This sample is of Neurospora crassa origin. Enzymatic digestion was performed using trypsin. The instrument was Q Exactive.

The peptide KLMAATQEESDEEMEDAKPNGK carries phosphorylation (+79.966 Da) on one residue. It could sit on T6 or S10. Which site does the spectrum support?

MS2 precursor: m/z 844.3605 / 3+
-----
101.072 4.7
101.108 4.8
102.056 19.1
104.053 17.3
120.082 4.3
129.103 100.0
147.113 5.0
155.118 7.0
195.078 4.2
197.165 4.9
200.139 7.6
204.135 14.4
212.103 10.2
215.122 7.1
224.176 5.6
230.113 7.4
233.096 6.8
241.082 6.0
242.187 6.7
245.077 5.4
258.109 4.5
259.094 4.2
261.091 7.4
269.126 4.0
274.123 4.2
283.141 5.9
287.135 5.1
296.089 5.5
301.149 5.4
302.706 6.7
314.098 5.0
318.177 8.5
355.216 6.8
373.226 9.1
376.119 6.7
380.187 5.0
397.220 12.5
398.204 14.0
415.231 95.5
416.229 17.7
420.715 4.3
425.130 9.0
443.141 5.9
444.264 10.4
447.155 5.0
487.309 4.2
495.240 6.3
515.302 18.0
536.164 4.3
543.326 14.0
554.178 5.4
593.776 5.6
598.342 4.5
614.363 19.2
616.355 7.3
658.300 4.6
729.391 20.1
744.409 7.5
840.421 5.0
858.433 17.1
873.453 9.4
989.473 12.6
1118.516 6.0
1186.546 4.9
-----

The observation of b6 at 616.355, b7 at 744.409 and b8 at 873.453 is consistent with S10 and inconsistent with T6. Modified at S10: KLMAATQEES(ph)DEEMEDAKPNGK.

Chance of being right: 0.99
Ion assignments:
* 101.07 = Q immonium
* 101.11 = a1
* 102.06 = E immonium
* 104.05 = M immonium
* 129.10 = y1-18
* 147.11 = y1
* 200.14 = int. AK
* 204.14 = y2
* 212.10 = int. PN
* 224.18 = b2-18
* 230.11 = int. TQ
* 233.10 = int. EM-28
* 241.08 = int. EE-18
* 242.19 = b2
* 245.08 = int. DE
* 258.11 = int. QE
* 259.09 = int. EE
* 261.09 = int. EM
* 269.13 = int. PNG
* 274.12 = int. MAA
* 301.15 = y3-17
* 318.18 = y3
* 355.22 = b3-18
* 373.23 = b3
* 376.12 = int. MED
* 397.22 = y4-18
* 398.20 = y4-17
* 415.23 = y4
* 420.72 = y8-18^2+
* 444.26 = b4
* 447.16 = int. MEDA
* 487.31 = a5
* 495.24 = y9^2+
* 515.30 = b5
* 543.33 = y5
* 593.78 = b11-98^2+
* 598.34 = b6-18
* 614.36 = y6
* 616.36 = b6
* 658.30 = b12-98^2+
* 729.39 = y7
* 744.41 = b7
* 840.42 = y8-18
* 858.43 = y8
* 873.45 = b8
* 989.47 = y9
* 1118.52 = y10
* 1186.55 = b11-98